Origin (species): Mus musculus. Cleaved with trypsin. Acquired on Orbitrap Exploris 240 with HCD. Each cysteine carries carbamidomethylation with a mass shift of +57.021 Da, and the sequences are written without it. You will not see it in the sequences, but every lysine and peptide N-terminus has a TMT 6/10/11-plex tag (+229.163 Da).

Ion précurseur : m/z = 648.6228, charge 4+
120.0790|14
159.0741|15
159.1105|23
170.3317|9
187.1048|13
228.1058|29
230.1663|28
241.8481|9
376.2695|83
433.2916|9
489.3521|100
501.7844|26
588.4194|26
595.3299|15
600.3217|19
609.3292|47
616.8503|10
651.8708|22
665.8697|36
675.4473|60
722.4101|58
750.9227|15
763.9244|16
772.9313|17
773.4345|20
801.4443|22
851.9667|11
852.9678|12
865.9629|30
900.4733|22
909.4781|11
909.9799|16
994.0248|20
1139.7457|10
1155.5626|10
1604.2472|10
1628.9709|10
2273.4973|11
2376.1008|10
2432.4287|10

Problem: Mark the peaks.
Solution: [(159.0741, "internal-TG"), (159.1105, "internal-SV-CO"), (187.1048, "internal-SV"), (230.1663, "whole tag"), (376.2695, "y1+"), (489.3521, "y2+"), (501.7844, "b7++"), (588.4194, "y3+"), (600.3217, "b9-H2O++"), (609.3292, "b9++"), (665.8697, "b10++"), (675.4473, "y4+"), (722.4101, "b11++"), (763.9244, "b12-H2O++"), (772.9313, "b12++"), (773.4345, "b12++ M+1"), (801.4443, "b13++"), (852.9678, "y14++"), (865.9629, "b14++"), (900.4733, "b15-H2O++"), (909.4781, "b15++"), (909.9799, "b15++ M+1")]

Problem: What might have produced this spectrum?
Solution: STTLRVDQSILTGESVSVIK [0.99]